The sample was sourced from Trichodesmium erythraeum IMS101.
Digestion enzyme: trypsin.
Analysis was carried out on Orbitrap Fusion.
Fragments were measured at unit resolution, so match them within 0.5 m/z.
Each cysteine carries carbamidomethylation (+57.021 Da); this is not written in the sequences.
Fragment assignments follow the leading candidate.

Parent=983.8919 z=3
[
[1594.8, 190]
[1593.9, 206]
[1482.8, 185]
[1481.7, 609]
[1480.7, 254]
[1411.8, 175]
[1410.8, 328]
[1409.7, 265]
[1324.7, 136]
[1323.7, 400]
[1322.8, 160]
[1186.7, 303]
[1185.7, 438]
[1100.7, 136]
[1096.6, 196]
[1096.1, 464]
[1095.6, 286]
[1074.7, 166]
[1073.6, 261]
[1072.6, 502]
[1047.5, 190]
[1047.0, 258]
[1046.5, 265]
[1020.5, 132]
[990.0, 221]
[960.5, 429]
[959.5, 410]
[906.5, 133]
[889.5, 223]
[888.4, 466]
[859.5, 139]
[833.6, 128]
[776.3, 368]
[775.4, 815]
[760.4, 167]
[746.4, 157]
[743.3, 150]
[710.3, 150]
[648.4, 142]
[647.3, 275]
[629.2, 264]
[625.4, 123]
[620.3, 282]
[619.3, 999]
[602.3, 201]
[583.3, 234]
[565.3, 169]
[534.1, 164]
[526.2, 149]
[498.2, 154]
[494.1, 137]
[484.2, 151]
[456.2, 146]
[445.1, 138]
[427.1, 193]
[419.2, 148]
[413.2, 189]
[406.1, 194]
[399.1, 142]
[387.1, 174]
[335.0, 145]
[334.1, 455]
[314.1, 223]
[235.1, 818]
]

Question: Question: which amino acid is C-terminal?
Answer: Residue: arginine (R).

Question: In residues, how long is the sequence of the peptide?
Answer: It contains 28 residues.

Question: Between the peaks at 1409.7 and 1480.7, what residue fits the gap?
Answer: That is a gap of 71.0, so it matches alanine (A) (residue mass 71.0).

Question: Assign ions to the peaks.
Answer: 619.3 = y5; 775.4 = y7; 888.4 = y8; 959.5 = y9; 1072.6 = y10; 1185.7 = y11; 1322.8 = y12; 1409.7 = y13; 1480.7 = y14; 1593.9 = y15; 990.0 = y19 2+; 1046.5 = y20 2+; 1096.1 = y21 2+; 235.1 = b2; 334.1 = b3; 534.1 = b5; 647.3 = b6; 760.4 = b7; 859.5 = b8; 602.3 = y5-NH3; 387.1 = b4-H2O; 629.2 = b6-H2O; 620.3 = y5 iso1; 648.4 = b6 iso1; 776.3 = y7 iso1; 889.5 = y8 iso1; 1073.6 = y10 iso1; 1186.7 = y11 iso1; 1594.8 = y15 iso1

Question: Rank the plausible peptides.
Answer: SM[Oxidation]VAELIVLANQAIASHLLALGVPAIYR, probability 0.99

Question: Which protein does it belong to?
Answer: RNAse R (Tery_1511, Q115M8), residues 449 to 476.

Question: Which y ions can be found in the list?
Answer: y5, y7, y8, y9, y10, y11, y12, y13, y14, y15, y19, y20 and y21.